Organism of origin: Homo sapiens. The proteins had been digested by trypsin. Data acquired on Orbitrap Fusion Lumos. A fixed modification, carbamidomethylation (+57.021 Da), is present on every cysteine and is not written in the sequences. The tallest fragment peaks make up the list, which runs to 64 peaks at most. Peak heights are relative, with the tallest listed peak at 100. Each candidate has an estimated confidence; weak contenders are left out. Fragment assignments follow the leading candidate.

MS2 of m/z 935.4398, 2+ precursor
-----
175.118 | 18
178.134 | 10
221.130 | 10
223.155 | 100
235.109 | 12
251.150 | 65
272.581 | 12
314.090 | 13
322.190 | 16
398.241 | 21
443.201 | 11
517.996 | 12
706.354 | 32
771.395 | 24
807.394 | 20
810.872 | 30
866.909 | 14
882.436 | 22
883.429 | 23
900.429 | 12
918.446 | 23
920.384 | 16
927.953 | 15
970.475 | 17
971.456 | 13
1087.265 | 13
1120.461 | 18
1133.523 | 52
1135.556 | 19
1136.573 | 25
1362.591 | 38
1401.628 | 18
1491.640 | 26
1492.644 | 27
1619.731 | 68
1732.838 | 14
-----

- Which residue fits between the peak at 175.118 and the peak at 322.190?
  The distance between the peaks is 147.072, which fits the residue mass of phenylalanine (F), 147.068.

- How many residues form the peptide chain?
  Peptide length = 15 residues.

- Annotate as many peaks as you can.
  m/z 175.118: y1
m/z 223.155: a2
m/z 251.150: b2
m/z 322.190: y2
m/z 706.354: y6
m/z 807.394: y7
m/z 866.909: y14²⁺
m/z 900.429: b7
m/z 970.475: y8
m/z 1133.523: y9
m/z 1362.591: y11
m/z 1401.628: b12-H2O
m/z 1491.640: y12
m/z 1492.644: y12 iso1
m/z 1619.731: y13
m/z 1732.838: y14

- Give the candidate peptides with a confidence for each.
  HIKENDYYTPTGEFR (0.99)

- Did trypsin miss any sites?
  The sequence shows 1: after K3.